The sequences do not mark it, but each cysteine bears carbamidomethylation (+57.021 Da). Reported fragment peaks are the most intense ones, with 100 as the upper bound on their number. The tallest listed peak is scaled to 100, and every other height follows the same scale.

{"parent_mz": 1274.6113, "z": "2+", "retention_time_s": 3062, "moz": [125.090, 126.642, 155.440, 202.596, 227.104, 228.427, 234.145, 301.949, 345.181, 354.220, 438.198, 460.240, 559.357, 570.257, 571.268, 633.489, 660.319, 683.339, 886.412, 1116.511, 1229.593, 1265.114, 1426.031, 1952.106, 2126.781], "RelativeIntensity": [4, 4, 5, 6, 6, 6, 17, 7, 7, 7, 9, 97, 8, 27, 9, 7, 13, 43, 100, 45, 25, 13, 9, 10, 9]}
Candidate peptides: {"QGSSLNLFEDVQITEPEAEPESK at M+1": "90%"}
Mods: none | Theoretical neutral mass: 2546.2024 Da | Protein match: Rab11 family-interacting protein 1 (RAB11FIP1, Q6WKZ4) | Order taken from the database: Q1-Q12, T14-E15, P16-E17, A18-E19, P20-E21, S22-K23
Interpreted peaks:
mz,ion
227.104,internal-EP
234.145,y2+
345.181,y3-H2O+
460.240,y4+
570.257,b6-NH3+
571.268,y5-H2O+
660.319,y6+
683.339,b7-NH3+
886.412,y8+
1116.511,y10+
1229.593,y11+
1265.114,p-H2O++

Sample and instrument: The sample analysed here came from Homo sapiens. Cleavage enzyme: trypsin. Fragmentation mode: HCD.